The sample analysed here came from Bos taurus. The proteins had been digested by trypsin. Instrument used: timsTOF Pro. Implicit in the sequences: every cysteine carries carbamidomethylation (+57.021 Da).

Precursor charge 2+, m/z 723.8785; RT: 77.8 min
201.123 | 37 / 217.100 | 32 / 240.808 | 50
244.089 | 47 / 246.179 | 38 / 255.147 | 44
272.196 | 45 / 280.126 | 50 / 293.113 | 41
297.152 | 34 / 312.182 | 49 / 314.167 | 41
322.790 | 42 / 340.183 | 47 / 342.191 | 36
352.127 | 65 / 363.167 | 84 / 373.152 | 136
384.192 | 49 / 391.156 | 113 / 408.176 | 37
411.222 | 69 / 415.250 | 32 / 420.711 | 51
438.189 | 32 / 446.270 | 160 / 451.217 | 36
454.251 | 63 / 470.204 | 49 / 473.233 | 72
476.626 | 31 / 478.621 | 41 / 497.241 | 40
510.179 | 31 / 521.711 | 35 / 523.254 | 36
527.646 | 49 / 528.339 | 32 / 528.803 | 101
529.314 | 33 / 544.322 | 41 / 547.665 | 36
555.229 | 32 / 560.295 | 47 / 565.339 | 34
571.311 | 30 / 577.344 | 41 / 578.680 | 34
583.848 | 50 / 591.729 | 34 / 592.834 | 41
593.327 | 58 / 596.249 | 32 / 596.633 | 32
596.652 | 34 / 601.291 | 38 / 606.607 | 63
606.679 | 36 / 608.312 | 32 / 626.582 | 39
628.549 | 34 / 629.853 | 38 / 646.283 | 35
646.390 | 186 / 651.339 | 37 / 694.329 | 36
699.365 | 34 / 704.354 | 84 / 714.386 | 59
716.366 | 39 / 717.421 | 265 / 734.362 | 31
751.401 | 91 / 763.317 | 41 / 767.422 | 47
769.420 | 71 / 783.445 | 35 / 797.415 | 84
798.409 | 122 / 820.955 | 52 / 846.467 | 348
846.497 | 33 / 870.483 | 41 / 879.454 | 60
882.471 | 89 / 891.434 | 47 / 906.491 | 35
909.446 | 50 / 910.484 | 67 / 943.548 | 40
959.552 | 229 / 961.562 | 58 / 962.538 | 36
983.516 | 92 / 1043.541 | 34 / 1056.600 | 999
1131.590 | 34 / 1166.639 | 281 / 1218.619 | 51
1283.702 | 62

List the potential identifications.
FDQPLEASIWLK
Estimated confidence: 0.99

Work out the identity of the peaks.
1056.600 y9; 846.467 y7; 1166.639 y10-H2O; 717.421 y6; 959.552 y8; 646.390 y5; 446.270 y3; 373.152 b3-H2O; 391.156 b3; 528.803 y9^2; 363.167 a3; 411.222 int PLEA; 470.204 b4-H2O; 340.183 int PLE; 244.089 int DQ; 592.834 y10^2; 314.167 int LEA; 601.291 b5; 201.123 int SI

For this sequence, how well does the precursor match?
Using the theoretical m/z of 723.8850, one obtains an error of -9.0 ppm.